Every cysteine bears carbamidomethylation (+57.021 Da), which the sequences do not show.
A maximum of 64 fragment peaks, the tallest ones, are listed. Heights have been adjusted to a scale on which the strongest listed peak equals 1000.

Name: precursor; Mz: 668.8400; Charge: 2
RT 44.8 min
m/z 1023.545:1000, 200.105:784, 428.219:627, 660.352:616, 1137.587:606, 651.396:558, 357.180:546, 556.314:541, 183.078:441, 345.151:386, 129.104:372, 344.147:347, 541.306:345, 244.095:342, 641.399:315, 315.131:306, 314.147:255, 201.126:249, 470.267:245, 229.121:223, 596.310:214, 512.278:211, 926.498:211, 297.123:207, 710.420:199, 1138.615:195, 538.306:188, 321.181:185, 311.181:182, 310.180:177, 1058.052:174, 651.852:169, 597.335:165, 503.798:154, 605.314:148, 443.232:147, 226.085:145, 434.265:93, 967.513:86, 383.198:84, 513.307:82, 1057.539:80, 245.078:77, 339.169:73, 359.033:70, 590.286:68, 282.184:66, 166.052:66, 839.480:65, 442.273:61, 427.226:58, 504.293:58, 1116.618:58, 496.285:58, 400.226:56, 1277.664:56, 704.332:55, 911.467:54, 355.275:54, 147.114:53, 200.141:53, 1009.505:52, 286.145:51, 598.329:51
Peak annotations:
mz,ion
147.114,y1 +K
321.181,y3 +SS
434.265,y4 +L
597.335,y5 +Y
710.420,y6 +L
926.498,y8 +SE
1023.545,y9 +P
512.278,y9 2+
1137.587,y10 +N
200.105,b2 +AQ
314.147,b3 +N
129.104,y1-H2O
183.078,b2-NH3
297.123,b3-NH3
427.226,int(PSEL)
590.286,int(PSELY)
First choice: AQNPSELYLSSK - 0.90
Modified residues: none; Mass error: -1.2 ppm; Share of listed intensity explained: 35%; Bonds covered: 8 of 11; Protein: BAG family molecular chaperone regulator 5 (BAG5, Q9UL15); Protein's organism: Homo sapiens; Order not shown by the fragments: A1-Q2, S5-E6

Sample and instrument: This one is from Homo sapiens. Fragmented using HCD.